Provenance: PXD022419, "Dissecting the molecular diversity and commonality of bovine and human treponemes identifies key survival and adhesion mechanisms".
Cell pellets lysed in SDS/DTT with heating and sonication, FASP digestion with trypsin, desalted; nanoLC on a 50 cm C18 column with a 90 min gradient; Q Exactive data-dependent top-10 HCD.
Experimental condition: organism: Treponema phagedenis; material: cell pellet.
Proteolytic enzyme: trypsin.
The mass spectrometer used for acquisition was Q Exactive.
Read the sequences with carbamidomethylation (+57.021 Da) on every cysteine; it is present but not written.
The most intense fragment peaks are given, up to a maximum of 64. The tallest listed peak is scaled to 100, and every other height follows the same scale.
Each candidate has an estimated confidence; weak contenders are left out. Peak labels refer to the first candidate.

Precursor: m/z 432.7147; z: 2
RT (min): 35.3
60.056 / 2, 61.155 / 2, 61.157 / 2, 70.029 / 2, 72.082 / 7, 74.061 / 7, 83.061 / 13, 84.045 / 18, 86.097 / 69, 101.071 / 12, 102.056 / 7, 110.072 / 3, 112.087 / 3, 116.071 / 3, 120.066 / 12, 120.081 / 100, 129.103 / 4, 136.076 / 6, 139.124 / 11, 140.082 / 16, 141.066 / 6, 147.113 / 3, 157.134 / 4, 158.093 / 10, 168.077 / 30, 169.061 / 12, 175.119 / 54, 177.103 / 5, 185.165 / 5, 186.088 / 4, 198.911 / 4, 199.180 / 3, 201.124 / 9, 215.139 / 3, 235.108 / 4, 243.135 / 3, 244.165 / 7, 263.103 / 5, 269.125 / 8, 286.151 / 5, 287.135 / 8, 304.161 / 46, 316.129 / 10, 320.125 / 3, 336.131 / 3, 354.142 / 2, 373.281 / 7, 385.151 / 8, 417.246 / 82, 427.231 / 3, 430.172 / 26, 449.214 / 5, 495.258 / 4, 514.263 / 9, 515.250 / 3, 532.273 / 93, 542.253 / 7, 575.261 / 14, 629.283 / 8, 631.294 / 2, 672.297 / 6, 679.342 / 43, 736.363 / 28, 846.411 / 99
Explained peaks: 84.05 -> imm(E-H2O), 86.10 -> imm(L/I), 101.07 -> a1, 102.06 -> imm(E), 112.09 -> imm(R-NH3), 120.08 -> imm(F), 158.09 -> a2, 168.08 -> b2-H2O, 169.06 -> b2-NH3, 175.12 -> y1, 186.09 -> b2, 215.14 -> internal IE-CO, 235.11 -> internal FD-CO, 243.14 -> internal IE, 263.10 -> internal FD, 286.15 -> y2-H2O, 287.14 -> y2-NH3, 304.16 -> y2, 316.13 -> b3-NH3, 320.13 -> internal GFD, 417.25 -> y3, 430.17 -> b4-H2O, 514.26 -> y4-H2O, 515.25 -> y4-NH3, 532.27 -> y4, 672.30 -> b6-H2O, 679.34 -> y5, 736.36 -> y6
Hits:
  QGFDIER	99%
PTMs: none; Formula: C37H57N11O13; Intensity explained: 69%; Observed mass: 863.415 Da; Residues whose order the peaks leave open: none